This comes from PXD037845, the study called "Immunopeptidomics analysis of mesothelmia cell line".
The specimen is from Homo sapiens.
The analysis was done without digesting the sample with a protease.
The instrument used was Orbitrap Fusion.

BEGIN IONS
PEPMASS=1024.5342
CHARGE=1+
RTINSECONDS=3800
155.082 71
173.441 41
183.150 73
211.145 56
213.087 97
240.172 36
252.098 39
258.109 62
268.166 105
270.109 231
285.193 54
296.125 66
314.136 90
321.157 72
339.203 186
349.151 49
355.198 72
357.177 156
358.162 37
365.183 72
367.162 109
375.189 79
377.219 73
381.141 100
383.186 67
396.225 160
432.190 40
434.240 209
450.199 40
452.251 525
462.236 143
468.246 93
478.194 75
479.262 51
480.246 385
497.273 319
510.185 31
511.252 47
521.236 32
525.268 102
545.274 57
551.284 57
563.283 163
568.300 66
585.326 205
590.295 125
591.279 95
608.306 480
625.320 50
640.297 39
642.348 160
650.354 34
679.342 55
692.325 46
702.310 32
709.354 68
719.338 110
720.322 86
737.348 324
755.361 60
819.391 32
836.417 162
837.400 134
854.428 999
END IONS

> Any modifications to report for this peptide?
None.

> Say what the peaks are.
854.43 y8, 608.31 int(PDGPLQ), 480.25 int(PDGPL), 270.11 int(PDG), 585.33 y5, 339.20 int(PLQ), 836.42 y8-H2O, 396.23 int(GPLQ), 642.35 y6, 357.18 y3-H2O, 837.40 y8-NH3, 367.16 int(PDGP), 268.17 b3, 468.25 int(PLQE), 375.19 y3, 568.30 y5-NH3, 625.32 y6-NH3, 240.17 a3, 650.35 b7

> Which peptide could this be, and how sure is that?
1. AVPDGPLQEV (confidence 99%)

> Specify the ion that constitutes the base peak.
The identity of the m/z 854.428 peak is y8: the last 8 residues (PDGPLQEV), charge 1+.